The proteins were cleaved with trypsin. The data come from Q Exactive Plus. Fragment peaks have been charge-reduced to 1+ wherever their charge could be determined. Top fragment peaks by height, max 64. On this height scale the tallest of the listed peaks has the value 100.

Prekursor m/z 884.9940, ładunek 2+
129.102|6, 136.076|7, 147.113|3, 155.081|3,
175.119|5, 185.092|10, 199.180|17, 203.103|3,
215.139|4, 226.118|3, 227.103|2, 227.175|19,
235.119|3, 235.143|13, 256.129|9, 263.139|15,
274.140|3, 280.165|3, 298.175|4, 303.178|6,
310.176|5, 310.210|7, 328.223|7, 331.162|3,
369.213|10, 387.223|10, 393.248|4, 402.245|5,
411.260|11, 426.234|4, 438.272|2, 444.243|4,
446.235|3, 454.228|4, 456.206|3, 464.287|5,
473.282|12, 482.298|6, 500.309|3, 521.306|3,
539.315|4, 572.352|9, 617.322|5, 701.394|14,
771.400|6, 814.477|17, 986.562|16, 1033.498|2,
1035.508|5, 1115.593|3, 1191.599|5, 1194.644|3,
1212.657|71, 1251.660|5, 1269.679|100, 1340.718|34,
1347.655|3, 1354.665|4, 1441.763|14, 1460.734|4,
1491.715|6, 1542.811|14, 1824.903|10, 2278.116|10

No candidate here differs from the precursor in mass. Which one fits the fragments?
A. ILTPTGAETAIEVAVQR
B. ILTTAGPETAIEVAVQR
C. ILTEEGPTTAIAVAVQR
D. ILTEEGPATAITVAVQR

ILTTAGPETAIEVAVQR, candidate B. b and y ions matched to peaks: 13 for A, 16 for B, 9 for C and 9 for D.

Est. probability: 0.99
Ion assignments:
1269.679	y12
1212.657	y11
1340.718	y13
227.175	b2
199.180	a2
814.477	y7
986.562	y9
701.394	y6
1542.811	y15
1441.763	y14
473.282	y4
411.260	b4-H2O
185.092	TT-H2O internal
387.223	LTTA internal
256.129	TTA-H2O internal
572.352	y5
310.210	b3-H2O
328.223	b3
303.178	y2
482.298	b5-H2O
175.119	y1
402.245	y3
1251.660	y12-H2O
539.315	b6-H2O
215.139	LT internal
226.118	AGP internal
274.140	TTA internal
155.081	GP internal
203.103	TT internal
500.309	b5
331.162	TTAG internal
1194.644	y11-H2O
227.103	PE internal